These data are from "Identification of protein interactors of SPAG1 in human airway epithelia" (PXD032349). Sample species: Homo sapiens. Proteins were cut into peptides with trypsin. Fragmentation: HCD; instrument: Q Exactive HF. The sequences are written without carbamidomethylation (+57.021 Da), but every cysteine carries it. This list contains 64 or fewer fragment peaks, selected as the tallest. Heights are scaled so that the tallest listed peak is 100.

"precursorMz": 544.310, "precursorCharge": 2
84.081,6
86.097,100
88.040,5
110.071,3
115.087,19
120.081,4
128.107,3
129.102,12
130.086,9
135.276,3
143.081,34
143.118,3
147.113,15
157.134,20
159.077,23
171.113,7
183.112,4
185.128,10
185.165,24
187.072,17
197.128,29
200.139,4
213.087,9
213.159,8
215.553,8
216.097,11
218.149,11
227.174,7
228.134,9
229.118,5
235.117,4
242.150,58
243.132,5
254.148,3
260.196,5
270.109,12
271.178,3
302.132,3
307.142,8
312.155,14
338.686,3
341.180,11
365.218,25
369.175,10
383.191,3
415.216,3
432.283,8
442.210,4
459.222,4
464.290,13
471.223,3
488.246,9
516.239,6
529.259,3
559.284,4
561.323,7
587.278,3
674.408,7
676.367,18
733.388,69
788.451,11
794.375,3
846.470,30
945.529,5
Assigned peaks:
147.11	y1
218.15	y2
365.22	y3
464.29	y4
676.37	y6
338.69	y6^2+
733.39	y7
846.47	y8
945.53	y9
143.08	b2
242.15	b3
129.10	y1-H2O
130.09	y1-NH3
200.14	y2-H2O
115.09	a2
143.12	internal AV-CO
171.11	internal AV
185.17	internal VI-CO
213.09	internal PD
213.16	internal VI
270.11	internal GPD
312.16	internal PDV
369.18	internal GPDV
383.19	internal IGPD
459.22	internal PDVF
84.08	immonium K-NH3
86.10	immonium L/I
88.04	immonium D
120.08	immonium F
Candidates, best first:
1) AAVIGPDVFAK: secure, 99%
Modified residues: none
Molecular formula: C51H82N12O14
Calculated mass: 1086.6073 Da
Share of listed intensity explained: 67%
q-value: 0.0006
Source protein: Epiplakin (EPPK1, P58107)
Protein positions: 670-680
Organism: Homo sapiens
Order taken from the database: P6-D7